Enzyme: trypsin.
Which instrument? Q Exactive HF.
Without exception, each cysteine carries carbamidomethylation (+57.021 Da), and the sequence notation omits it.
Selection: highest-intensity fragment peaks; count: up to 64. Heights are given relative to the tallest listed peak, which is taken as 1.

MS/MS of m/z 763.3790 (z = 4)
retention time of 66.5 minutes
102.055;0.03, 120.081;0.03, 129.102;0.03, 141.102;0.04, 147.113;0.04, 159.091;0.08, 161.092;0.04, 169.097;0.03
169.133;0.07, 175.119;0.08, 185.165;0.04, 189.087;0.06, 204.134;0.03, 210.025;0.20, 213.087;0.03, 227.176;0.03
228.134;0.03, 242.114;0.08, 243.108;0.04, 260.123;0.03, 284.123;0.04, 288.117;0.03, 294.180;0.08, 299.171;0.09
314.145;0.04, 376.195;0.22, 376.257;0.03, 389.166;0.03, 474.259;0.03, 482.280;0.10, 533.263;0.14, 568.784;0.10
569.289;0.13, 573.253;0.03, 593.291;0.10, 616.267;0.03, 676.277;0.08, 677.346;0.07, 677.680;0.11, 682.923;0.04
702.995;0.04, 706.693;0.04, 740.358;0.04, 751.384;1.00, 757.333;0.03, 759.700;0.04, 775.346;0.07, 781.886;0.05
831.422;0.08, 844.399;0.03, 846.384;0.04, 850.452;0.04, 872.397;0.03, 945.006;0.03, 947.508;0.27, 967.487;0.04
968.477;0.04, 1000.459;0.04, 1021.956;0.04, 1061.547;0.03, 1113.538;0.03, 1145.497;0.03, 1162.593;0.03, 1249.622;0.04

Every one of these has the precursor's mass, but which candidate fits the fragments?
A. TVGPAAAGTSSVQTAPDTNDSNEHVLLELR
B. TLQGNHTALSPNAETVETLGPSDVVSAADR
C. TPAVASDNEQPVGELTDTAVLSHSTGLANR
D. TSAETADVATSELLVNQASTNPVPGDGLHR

The answer is D.

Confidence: 99%
Interpreted peaks:
imm. E 102.055
a2 161.092
y1 175.119
b2 189.087
internal LL 227.176
b3-H2O 242.114
internal NQ 243.108
b3 260.123
internal SAE 288.117
internal PVP 294.180
internal NQA 314.145
y7 2+ 376.195
b4 389.166
y9 2+ 474.259
y4 482.280
b7 676.277
y7 751.384
b8-H2O 757.333
b8 775.346
y15 2+ 781.886
y16 2+ 831.422
b9 846.384
y8 850.452
y9 947.508
y10 1061.547
b12-H2O 1145.497
y11 1162.593
y12 1249.622